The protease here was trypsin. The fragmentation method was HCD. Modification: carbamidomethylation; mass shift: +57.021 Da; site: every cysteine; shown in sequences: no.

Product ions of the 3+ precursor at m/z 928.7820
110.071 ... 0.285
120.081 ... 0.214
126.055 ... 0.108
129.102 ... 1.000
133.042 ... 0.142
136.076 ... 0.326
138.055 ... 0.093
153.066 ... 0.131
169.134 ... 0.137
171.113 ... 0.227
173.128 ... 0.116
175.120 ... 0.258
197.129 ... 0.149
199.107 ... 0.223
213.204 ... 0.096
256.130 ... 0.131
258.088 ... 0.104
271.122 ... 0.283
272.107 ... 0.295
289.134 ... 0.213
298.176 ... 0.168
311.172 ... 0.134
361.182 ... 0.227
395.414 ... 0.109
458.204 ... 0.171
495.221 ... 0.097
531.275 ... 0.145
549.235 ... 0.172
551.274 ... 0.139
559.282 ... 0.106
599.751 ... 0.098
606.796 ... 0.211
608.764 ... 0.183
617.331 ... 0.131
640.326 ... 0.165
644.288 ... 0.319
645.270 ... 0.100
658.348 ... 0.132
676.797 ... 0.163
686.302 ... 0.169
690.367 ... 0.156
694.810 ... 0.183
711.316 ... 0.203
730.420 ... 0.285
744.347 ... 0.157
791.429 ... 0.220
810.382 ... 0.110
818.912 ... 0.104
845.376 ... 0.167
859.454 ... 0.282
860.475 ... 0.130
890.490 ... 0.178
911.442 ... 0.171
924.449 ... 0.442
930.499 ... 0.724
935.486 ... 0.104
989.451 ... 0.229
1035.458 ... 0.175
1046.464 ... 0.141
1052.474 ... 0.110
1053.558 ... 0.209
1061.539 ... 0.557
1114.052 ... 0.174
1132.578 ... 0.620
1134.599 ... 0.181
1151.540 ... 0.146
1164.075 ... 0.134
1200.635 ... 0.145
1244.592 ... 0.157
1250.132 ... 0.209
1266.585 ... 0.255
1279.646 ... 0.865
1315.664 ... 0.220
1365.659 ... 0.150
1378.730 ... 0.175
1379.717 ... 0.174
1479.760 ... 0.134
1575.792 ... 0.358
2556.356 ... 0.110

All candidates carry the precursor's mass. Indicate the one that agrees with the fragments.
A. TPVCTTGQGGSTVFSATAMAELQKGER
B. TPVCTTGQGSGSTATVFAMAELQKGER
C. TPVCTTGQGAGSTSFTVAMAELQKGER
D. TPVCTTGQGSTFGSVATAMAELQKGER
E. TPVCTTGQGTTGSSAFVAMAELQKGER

Choice B (TPVCTTGQGSGSTATVFAMAELQKGER). Matching b and y ions: 15 for A, 19 for B, 15 for C, 15 for D and 15 for E.

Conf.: very high
Explained peaks:
* 120.081 = imm(F)
* 133.042 = imm(C(cam))
* 171.113 = a2
* 175.120 = y1
* 199.107 = b2
* 298.176 = b3
* 361.182 = y3
* 458.204 = b4
* 531.275 = y9++
* 617.331 = y5
* 640.326 = y11++
* 730.420 = y6
* 845.376 = b8
* 859.454 = y7
* 930.499 = y8
* 1046.464 = b11
* 1061.539 = y9
* 1132.578 = y10
* 1164.075 = y23++
* 1279.646 = y11
* 1378.730 = y12
* 1479.760 = y13